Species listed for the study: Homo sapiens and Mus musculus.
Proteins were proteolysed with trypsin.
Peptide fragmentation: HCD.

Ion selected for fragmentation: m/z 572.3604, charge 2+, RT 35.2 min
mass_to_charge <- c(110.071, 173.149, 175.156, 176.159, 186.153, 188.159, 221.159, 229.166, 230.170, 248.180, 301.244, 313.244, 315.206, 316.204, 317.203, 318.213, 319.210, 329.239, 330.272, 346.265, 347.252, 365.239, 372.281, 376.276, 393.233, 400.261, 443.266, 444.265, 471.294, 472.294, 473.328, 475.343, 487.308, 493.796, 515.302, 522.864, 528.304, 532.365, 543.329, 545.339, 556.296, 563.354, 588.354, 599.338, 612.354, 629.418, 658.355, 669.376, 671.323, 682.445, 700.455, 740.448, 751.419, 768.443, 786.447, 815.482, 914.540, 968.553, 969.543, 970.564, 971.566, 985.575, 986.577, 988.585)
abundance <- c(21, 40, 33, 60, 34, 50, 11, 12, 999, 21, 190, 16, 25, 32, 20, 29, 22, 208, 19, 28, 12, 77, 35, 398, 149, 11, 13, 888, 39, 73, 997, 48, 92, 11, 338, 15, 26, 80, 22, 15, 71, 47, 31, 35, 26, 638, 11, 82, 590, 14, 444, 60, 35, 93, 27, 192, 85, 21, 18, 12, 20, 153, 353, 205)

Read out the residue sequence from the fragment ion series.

Precursor m/z 572.3604 at 2+ works out to 1142.706 Da neutral mass.

The y series is read from the C-terminus and starts from water plus a proton (19.018):
y1 376.276: +357.258 = K(+229.16)
y2 475.343: +99.067 = V
y3 532.365: +57.022 = G
y4 629.418: +97.053 = P
y5 700.455: +71.037 = A
y6 815.482: +115.027 = D
Last y -> MH+ (whole peptide): 328.23 = V with the terminal +229.16

b fragments, read from the N-terminus, starting with one proton (1.007):
b1 329.239: +328.232 = V with the terminal +229.16
b2 444.265: +115.026 = D
b3 515.302: +71.037 = A
b4 612.354: +97.052 = P
b5 669.376: +57.022 = G
b6 768.443: +99.067 = V
Spacing between the final b ion and MH+ minus water: 357.26 = K(+229.16)

The peptide [TMT6plex]-VDAPGVK[TMT6plex] is the match, with a theoretical mass of 1142.707 Da.

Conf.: very high, 99%
Annotation:
376.276  y1
475.343  y2
532.365  y3
629.418  y4
700.455  y5
815.482  y6
329.239  b1
444.265  b2
515.302  b3
612.354  b4
669.376  b5
768.443  b6
301.244  a1
487.308  a3
740.448  a6
563.354  prec-18^2+
230.170  intact tag